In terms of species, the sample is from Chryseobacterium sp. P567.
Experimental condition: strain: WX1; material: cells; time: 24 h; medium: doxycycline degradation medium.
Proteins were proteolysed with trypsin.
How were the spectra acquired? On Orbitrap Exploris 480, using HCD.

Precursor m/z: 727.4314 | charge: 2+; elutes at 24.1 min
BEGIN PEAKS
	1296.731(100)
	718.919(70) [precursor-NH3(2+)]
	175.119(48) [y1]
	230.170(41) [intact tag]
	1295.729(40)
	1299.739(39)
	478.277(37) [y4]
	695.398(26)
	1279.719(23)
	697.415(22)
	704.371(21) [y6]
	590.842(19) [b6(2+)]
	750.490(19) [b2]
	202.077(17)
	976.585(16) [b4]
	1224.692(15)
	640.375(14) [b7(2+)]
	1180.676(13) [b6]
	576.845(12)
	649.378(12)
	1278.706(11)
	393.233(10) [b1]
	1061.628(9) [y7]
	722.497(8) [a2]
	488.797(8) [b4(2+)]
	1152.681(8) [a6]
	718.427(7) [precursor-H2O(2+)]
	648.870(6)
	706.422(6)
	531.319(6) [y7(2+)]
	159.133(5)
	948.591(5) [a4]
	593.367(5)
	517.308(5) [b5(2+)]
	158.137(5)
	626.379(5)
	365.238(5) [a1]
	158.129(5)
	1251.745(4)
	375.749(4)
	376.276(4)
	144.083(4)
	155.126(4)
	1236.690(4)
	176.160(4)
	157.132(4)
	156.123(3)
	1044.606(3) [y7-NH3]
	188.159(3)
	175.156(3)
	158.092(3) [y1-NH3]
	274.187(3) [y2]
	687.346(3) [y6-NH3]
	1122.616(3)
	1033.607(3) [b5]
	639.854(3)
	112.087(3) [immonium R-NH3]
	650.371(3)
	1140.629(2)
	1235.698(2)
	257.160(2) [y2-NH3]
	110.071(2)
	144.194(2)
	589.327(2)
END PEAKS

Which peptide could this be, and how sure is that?
(tmt)-YK(tmt)PEGFVR, 0.98

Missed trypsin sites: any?
No, none.

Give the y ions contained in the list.
y1, y2, y4, y6 and y7.

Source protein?
SRPBCC domain-containing protein (AOB46_20345, A0A0N0ZUK7, Chryseobacterium indologenes), residues 61 to 68; number of other genes with the same peptide: 3.

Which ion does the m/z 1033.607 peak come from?
m/z 1033.607 = b5; the first 5 residues (YKPEG), charge 1+.